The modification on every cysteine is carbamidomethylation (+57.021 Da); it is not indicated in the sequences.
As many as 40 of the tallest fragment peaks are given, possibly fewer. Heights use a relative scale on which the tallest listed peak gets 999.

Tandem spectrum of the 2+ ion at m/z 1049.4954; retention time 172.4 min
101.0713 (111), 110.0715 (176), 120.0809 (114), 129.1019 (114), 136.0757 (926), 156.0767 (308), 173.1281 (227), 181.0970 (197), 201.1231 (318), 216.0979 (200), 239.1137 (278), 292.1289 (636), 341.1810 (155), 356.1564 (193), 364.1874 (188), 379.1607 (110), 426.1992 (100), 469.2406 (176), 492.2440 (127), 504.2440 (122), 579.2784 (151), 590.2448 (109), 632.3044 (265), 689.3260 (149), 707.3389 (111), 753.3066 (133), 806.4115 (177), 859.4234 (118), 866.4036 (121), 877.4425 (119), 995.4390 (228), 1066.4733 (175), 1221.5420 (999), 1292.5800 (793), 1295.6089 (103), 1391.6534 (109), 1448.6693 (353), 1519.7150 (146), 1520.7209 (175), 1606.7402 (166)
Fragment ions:
ion	m/z
y1	156.08
y3	356.16
y4	469.24
y5	632.30
y8	995.44
y10	1221.54
y11	1292.58
y12	1391.65
y13	1448.67
y14	1519.72
y15	1606.74
b2	201.12
b3	364.19
b4	492.24
b5	579.28
b7	707.34
b8	806.41
b9	877.44
b7-H2O	689.33
b9-H2O	859.42
a2	173.13
QS internal	216.10
YQ internal	292.13
YQS internal	379.16
PESFE internal	590.24
PESFEY internal	753.31
immonium Q	101.07
immonium H	110.07
immonium F	120.08
immonium Y	136.08
y14 isotope	1520.72
Best hit: SLYQSAGVAPESFEYIEAH [0.99]
Molecular formula: C95H136N22O32 | Intensity explained: 86% | Protein: Fatty acid synthase (FASN, P49327) | Protein positions: 275-293 | Measured neutral mass: 2096.976 Da

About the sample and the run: Biological source: Homo sapiens. Fragmented by HCD.